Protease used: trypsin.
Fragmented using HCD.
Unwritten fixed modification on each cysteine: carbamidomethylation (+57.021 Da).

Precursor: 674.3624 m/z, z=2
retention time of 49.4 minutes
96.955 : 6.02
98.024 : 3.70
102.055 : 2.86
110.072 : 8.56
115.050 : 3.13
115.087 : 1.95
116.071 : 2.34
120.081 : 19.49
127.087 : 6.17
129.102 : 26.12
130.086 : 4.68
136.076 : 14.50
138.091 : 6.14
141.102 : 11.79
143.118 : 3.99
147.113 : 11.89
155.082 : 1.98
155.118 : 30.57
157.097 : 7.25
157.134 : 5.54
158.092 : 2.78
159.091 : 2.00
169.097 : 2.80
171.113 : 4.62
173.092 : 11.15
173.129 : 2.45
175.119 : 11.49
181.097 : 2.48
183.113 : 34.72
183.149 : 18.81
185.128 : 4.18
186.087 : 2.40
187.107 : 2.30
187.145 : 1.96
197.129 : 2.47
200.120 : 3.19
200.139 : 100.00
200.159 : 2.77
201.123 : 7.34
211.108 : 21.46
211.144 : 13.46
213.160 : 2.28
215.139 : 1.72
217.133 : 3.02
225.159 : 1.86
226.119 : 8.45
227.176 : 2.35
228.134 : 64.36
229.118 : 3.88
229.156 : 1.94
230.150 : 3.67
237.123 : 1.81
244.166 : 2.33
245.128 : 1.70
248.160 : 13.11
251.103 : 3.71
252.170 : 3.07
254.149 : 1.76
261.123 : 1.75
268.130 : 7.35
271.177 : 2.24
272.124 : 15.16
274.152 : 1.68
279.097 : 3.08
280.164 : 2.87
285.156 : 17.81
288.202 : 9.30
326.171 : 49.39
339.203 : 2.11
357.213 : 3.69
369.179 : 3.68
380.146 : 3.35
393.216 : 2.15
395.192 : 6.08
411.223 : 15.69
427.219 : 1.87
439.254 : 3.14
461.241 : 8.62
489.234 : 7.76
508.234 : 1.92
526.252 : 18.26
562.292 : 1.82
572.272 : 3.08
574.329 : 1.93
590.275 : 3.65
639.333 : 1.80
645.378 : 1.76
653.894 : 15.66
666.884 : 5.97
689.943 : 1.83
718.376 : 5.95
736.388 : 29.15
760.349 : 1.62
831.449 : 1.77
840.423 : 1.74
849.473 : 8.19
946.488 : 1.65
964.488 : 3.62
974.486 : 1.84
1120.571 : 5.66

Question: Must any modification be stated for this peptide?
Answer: No reportable modification.

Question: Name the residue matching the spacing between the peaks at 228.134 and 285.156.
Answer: The step is 57.022; glycine (G) has residue mass 57.021 and matches it.

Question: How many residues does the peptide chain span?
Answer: Peptide length = 12 residues.

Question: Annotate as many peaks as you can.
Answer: 129.102 y_1-18; 130.086 y_1-17; 136.076 imm. Y; 143.118 internal LG-28; 147.113 y_1; 157.097 internal GV; 171.113 internal LG; 183.149 internal LP-28; 200.139 a_2; 201.123 internal DL-28; 211.108 b_2-17; 211.144 internal LP; 228.134 b_2; 229.118 internal DL; 230.150 y_2-18; 248.160 y_2; 251.103 internal DY-28; 268.130 b_3-17; 272.124 internal GVD; 279.097 internal DY; 285.156 b_3; 326.171 internal DLP; 380.146 internal DYT; 393.216 y_3-18; 411.223 y_3; 439.254 internal DLPI; 489.234 internal PIDY; 526.252 y_4; 639.333 y_5; 718.376 y_6-18; 736.388 y_6; 849.473 y_7; 946.488 y_8-18

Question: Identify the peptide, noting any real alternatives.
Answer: NLGVDLPIDYTK
ID confidence: firm
Lower-ranked matches: none

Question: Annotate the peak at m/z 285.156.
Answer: The ion b_3 gives the peak at m/z 285.156; it corresponds to the first 3 residues (NLG), charge 1+.

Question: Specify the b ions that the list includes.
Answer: b2 and b3.

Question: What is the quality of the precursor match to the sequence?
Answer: Calculated m/z 674.3614 implies an error of +1.5 ppm.